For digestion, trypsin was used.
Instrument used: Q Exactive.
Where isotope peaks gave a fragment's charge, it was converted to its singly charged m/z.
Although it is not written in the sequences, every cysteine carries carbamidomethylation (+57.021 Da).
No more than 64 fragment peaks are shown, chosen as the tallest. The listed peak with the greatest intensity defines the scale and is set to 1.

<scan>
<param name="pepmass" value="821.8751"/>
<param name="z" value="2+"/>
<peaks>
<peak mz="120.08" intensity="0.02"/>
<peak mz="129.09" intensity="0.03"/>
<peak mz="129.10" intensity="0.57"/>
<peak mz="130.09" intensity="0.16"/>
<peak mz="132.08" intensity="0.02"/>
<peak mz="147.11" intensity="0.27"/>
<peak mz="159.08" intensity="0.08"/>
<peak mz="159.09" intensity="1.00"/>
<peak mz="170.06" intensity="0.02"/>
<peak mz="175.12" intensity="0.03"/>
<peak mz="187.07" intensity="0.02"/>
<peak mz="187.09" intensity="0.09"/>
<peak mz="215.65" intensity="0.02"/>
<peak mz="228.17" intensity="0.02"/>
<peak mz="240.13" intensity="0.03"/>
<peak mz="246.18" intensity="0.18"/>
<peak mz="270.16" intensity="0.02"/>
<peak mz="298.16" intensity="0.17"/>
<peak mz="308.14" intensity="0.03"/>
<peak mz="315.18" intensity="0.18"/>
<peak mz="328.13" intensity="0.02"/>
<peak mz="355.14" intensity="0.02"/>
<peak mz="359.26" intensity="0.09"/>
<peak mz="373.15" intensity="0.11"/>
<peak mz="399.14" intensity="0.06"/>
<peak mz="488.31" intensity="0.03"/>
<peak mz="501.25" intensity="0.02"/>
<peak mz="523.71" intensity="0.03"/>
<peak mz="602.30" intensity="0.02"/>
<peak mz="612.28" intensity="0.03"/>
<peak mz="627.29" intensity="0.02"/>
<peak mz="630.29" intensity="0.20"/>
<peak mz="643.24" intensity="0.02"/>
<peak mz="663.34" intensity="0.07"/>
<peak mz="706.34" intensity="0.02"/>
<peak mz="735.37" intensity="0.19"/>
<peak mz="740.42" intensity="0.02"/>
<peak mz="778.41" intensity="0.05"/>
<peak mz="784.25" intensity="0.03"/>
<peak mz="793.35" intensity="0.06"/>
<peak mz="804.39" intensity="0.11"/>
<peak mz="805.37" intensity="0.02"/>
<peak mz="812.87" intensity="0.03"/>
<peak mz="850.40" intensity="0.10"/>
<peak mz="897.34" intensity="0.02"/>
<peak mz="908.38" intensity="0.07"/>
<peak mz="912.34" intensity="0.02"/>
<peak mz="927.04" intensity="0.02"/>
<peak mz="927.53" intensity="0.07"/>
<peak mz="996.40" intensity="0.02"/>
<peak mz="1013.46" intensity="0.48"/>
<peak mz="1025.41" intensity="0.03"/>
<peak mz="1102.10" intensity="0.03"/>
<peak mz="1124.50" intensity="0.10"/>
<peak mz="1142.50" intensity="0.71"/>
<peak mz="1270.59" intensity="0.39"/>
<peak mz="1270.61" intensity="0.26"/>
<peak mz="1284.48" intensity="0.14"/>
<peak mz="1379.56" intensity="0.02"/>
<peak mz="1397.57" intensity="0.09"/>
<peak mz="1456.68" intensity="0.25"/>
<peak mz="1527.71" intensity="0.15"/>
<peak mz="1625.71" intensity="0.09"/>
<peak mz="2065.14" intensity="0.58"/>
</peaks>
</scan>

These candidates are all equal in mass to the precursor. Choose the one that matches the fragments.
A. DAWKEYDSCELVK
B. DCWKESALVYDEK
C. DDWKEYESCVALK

A
Matched ions (b and y): 19 for A, 2 for B and 2 for C.

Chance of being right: 99%
Fragment ions:
129.10 → y1-H2O
130.09 → y1-NH3
147.11 → y1
159.08 → a2
159.09 → imm(W)
187.07 → b2
228.17 → y2-H2O
246.18 → y2
315.18 → WK internal
355.14 → b3-H2O
359.26 → y3
373.15 → b3
488.31 → y4
501.25 → b4
612.28 → b5-H2O
627.29 → y10-NH3++
630.29 → b5
735.37 → y6
793.35 → b6
812.87 → parent-H2O++
850.40 → y7
908.38 → b7
1013.46 → y8
1124.50 → y9-H2O
1142.50 → y9
1270.59 → y10
1284.48 → b10
1379.56 → b11-H2O
1397.57 → b11
1456.68 → y11
1527.71 → y12